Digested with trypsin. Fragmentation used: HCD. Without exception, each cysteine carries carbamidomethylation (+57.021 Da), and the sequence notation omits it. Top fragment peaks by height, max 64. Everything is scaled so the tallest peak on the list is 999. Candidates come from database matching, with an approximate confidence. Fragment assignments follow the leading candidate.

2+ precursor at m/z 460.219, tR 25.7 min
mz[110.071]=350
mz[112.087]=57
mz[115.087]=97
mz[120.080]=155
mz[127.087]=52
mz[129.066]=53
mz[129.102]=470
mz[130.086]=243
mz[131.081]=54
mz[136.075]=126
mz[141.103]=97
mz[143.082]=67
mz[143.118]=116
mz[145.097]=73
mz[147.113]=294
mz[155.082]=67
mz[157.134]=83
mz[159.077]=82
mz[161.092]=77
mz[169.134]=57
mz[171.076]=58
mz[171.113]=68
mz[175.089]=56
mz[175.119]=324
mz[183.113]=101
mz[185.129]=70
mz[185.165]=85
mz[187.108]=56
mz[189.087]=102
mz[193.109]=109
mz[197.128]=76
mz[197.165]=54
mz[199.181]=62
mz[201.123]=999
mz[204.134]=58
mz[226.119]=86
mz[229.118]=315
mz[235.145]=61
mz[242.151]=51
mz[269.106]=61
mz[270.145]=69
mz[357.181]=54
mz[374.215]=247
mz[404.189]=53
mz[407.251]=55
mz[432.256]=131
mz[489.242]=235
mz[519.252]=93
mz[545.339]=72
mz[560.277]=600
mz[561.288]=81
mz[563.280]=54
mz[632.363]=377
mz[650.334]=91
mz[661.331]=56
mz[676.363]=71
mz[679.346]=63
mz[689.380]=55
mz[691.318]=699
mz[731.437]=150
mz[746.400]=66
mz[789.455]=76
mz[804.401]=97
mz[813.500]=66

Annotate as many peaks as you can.
112.087	immonium R-NH3
175.119	y1
201.123	a2
229.118	b2
374.215	y3
489.242	y4
560.277	y5
691.318	y6
804.401	y7

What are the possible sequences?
{"DLMADAQR": "99%"}

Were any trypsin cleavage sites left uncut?
Missed sites: 0.

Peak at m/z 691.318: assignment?
m/z 691.318 = y6; the last 6 residues (MADAQR), charge 1+.

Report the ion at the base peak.
mz=201.123; ion=a2; description=the first 2 residues (DL), charge 1+, minus CO

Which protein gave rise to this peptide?
Arylsulfatase A (ARSA, P15289, Homo sapiens), residues 207 to 214; it is shared, with other genes numbering 1.